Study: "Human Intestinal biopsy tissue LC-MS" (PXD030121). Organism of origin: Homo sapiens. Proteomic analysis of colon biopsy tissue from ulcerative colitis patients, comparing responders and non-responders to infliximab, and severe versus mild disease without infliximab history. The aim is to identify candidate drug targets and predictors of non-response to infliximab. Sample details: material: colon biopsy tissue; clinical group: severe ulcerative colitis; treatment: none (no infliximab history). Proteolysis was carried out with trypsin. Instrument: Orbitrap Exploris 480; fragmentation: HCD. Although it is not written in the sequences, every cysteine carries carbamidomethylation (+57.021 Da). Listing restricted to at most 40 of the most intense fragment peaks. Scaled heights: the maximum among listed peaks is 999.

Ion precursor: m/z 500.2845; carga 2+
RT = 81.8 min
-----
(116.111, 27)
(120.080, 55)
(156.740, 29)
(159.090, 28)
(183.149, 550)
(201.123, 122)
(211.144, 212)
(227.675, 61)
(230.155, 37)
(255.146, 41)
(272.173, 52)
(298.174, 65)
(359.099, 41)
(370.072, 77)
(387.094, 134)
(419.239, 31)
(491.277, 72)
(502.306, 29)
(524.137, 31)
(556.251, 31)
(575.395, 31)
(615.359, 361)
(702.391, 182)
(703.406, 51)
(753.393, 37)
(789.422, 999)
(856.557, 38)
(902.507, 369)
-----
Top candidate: PLSSPVFPR (99%)
Mods: none | Formula: C47H74N12O12 | Monoisotopic mass: 998.5549 Da | Mass error: -0.5 ppm | Bonds covered: 6 of 8 | Protein's organism: Homo sapiens | Observed mass: 998.554 Da | Cleavage: one end was not made by the enzyme | Order taken from the database: P5-V6, P8-R9
Marked peaks: F immonium 120.080, a2 183.149, int. LS 201.123, b2 211.144, y2-NH3 255.146, y2 272.173, b3 298.174, y3 419.239, parent-H2O 2+ 491.277, y5 615.359, y6 702.391, y7 789.422, y8 902.507